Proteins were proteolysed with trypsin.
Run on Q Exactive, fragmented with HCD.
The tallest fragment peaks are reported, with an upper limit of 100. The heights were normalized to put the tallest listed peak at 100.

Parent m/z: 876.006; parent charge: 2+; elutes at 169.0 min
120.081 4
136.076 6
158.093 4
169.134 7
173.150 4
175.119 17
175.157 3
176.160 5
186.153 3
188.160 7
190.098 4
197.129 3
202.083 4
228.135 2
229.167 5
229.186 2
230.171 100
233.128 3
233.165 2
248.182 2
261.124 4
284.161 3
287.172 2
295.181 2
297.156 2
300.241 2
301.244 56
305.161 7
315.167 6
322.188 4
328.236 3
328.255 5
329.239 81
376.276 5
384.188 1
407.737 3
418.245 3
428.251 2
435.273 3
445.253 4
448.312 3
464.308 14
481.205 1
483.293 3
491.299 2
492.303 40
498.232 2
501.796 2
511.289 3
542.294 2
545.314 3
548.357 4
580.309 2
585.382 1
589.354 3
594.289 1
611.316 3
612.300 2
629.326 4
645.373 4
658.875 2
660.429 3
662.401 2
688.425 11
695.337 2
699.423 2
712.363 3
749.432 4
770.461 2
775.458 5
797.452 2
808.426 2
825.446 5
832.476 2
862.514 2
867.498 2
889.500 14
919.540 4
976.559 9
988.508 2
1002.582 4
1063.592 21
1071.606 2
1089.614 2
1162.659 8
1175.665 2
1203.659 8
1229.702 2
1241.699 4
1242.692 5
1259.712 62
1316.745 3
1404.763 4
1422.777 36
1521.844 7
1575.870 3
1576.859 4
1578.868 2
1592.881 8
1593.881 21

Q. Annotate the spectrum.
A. 230.17 is tag ion | 329.24 is b1 | 1259.71 is y12 | 301.24 is a1 | 492.30 is b2 | 1422.78 is y13 | 1063.59 is y10 | 175.12 is y1 | 464.31 is a2 | 889.50 is b7 | 688.43 is b4 | 976.56 is y9 | 1162.66 is y11 | 1203.66 is b10 | 169.13 is internal-PV-CO | 305.16 is y2-NH3 | 136.08 is imm. Y | 315.17 is internal-LSN | 775.46 is b5 | 1242.69 is y12-NH3 | 548.36 is y4 | 749.43 is y6 | 120.08 is imm. F | 645.37 is y5-NH3 | 1404.76 is y13-H2O | 322.19 is y2 | 919.54 is y8 | 1002.58 is b8 | 202.08 is internal-SN | 158.09 is y1-NH3 | 1241.70 is y12-H2O | 261.12 is internal-YP | 1316.75 is b11 | 660.43 is a4 | 233.13 is internal-YP-CO | 589.35 is b3 | 284.16 is internal-PVS | 197.13 is internal-PV | 418.25 is y3-NH3 | 511.29 is internal-PVSGGL | 435.27 is y3 | 832.48 is b6 | 228.14 is internal-NL | 662.40 is y5 | 1071.61 is b9-H2O | 428.25 is internal-LSNL | 862.51 is y7 | 297.16 is internal-LSN-H2O | 1089.61 is b9 | 867.50 is precursor-NH3++ | 1175.67 is a10

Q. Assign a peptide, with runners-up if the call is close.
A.
1. (+229.16)-VYPVSGGLSNLLFR	secure, 99%

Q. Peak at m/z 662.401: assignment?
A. Peak at m/z 662.401, assigned y5: the last 5 residues (NLLFR), charge 1+.

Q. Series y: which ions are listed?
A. y1, y2, y3, y4, y5, y6, y7, y8, y9, y10, y11, y12 and y13.

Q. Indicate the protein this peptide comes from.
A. Choline/ethanolamine kinase (CHKB, Q9Y259), residues 71 to 84.